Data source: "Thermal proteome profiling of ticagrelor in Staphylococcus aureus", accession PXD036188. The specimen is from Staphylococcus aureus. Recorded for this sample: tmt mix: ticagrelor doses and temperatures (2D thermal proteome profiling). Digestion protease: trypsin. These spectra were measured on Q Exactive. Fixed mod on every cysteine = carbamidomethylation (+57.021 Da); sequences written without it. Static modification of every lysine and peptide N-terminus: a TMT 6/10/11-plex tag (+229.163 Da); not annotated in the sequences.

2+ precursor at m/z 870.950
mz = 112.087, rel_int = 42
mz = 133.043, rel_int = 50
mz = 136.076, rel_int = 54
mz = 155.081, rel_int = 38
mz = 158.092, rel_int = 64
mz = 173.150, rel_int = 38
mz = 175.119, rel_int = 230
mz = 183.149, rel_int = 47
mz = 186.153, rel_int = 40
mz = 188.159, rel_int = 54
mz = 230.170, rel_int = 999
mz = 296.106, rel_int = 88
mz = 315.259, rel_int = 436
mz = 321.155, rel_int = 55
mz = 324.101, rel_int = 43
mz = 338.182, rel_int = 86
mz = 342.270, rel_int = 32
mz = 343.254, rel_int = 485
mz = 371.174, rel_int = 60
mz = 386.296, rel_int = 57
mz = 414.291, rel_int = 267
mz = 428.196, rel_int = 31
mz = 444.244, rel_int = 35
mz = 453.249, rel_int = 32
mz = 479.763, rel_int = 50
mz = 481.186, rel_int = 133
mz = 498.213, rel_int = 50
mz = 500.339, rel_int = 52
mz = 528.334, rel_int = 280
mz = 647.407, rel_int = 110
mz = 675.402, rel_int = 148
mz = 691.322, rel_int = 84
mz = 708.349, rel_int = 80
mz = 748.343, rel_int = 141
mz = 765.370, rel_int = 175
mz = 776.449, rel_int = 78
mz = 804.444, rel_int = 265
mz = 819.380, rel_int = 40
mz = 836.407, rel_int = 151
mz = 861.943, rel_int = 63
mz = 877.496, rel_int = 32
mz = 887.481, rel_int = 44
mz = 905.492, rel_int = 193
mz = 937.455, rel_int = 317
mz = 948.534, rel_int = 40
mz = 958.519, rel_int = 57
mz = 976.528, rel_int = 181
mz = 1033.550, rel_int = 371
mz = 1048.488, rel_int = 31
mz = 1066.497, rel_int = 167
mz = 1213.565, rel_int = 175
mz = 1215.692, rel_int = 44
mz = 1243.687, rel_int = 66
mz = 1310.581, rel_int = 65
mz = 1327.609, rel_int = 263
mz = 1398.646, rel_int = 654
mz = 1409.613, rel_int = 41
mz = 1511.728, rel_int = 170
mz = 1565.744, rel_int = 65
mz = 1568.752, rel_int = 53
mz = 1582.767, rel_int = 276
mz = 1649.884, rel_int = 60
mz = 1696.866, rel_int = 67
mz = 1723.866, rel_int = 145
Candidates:
  IANFETAGPLCYR	0.99
Calculated mass: 1739.8868 Da
Intensity explained: 86%
Protein's organism: Staphylococcus aureus
Residues the ladder does not order: P9-L10
Matched peaks:
* 112.087 = immonium R-NH3
* 133.043 = immonium C(cam)
* 136.076 = immonium Y
* 155.081 = int GP
* 158.092 = y1-NH3
* 175.119 = y1
* 230.170 = intact tag
* 296.106 = int CY-CO
* 315.259 = a1
* 321.155 = y2-NH3
* 324.101 = int CY
* 338.182 = y2
* 343.254 = b1
* 371.174 = int PLC
* 386.296 = a2
* 414.291 = b2
* 428.196 = int GPLC
* 481.186 = y3-NH3
* 498.213 = y3
* 500.339 = a3
* 528.334 = b3
* 647.407 = a4
* 675.402 = b4
* 691.322 = y5-NH3
* 708.349 = y5
* 748.343 = y6-NH3
* 765.370 = y6
* 776.449 = a5
* 804.444 = b5
* 819.380 = y7-NH3
* 836.407 = y7
* 861.943 = precursor-H2O++
* 877.496 = a6
* 887.481 = b6-H2O
* 905.492 = b6
* 937.455 = y8
* 948.534 = a7
* 958.519 = b7-H2O
* 976.528 = b7
* 1033.550 = b8
* 1048.488 = y9-H2O
* 1066.497 = y9
* 1213.565 = y10
* 1215.692 = a10
* 1243.687 = b10
* 1310.581 = y11-NH3
* 1327.609 = y11
* 1398.646 = y12